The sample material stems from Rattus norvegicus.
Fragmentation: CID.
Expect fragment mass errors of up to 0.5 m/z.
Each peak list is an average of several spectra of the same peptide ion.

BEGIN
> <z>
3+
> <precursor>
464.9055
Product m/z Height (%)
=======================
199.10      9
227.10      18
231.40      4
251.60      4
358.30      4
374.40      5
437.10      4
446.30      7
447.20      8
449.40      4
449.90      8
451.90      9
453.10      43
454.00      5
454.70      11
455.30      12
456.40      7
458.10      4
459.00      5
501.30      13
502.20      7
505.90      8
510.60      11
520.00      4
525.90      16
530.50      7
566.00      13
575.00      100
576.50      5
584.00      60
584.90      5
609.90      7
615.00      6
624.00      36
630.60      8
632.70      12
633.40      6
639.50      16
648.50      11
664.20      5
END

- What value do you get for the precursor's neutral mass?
  Taking the proton mass 1.00728 off the m/z and then multiplying by 3 gives 1391.695 Da.

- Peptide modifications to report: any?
  None.

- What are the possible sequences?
  PEFGTQGGVHVHK
Conf.: 95%
Close rivals: nothing close

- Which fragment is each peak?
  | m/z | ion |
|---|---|
| 575.00 | y11-H2O 2+ |
| 584.00 | y11 2+ |
| 624.00 | b12 2+ |
| 227.10 | b2 |
| 639.50 | y12-H2O 2+ |
| 501.30 | y10-H2O 2+ |
| 510.60 | y10 2+ |
| 648.50 | y12 2+ |
| 199.10 | a2 |
| 505.90 | b10 2+ |